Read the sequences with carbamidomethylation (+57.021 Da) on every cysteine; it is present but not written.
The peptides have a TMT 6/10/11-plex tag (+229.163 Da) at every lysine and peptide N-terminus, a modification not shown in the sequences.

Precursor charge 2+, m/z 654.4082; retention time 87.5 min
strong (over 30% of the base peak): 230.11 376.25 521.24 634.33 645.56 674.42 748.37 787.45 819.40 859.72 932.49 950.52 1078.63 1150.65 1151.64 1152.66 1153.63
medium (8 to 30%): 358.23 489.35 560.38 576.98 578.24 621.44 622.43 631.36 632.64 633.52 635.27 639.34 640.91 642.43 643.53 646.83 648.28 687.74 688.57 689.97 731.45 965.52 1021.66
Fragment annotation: 358.23 -> b2; 376.25 -> y1; 489.35 -> y2; 521.24 -> b3; 560.38 -> y3; 634.33 -> b4; 635.27 -> b4 isotope; 645.56 -> precursor-H2O++; 674.42 -> y4; 748.37 -> b5; 787.45 -> y5; 819.40 -> b6; 932.49 -> b7; 950.52 -> y6; 1021.66 -> y7
Peptide candidates:
  GAYLNALK, 0.75
  QYINAIK, 0.25
More than one peptide fits the precursor and some of the fragments.

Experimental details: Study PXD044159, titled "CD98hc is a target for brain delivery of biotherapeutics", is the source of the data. Material from Homo sapiens was analysed. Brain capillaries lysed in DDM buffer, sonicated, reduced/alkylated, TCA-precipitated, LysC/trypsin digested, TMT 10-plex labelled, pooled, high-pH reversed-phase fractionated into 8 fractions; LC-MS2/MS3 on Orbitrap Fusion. Proteins were proteolysed with trypsin. MS instrument: Orbitrap Fusion | fragmentation: CID. Fragment m/z values are accurate only to about 0.5.